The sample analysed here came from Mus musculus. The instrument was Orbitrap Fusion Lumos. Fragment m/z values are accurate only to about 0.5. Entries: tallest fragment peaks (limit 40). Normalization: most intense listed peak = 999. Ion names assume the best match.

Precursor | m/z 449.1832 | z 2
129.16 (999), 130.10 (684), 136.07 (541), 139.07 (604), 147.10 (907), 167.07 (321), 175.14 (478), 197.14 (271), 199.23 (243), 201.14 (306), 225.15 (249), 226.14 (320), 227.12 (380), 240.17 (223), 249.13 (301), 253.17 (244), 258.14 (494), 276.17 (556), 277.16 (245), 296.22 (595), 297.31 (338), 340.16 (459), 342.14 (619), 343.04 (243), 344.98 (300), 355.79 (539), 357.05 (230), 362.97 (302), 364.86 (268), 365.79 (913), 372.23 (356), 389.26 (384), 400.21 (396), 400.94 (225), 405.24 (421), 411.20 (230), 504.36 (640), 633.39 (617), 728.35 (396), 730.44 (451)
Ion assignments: 147.10 = y1 +K, 276.17 = y2 +E, 389.26 = y3 +L, 504.36 = y4 +D, 633.39 = y5 +E, 730.44 = y6 +P, 365.79 = y6^2+, 129.16 = y1-H2O, 167.07 = b2-H3PO4, 296.22 = b3-H3PO4, 411.20 = b4-H3PO4, 400.21 = p-H3PO4^2+
Interpretation: S(ph)PEDLEK
Certainty: secure
Molecular formula: C34H57N8O18P | Calculated mass: 896.3528 Da | Cleavages seen: 6 of 6 | Precursor neutral mass: 896.352 Da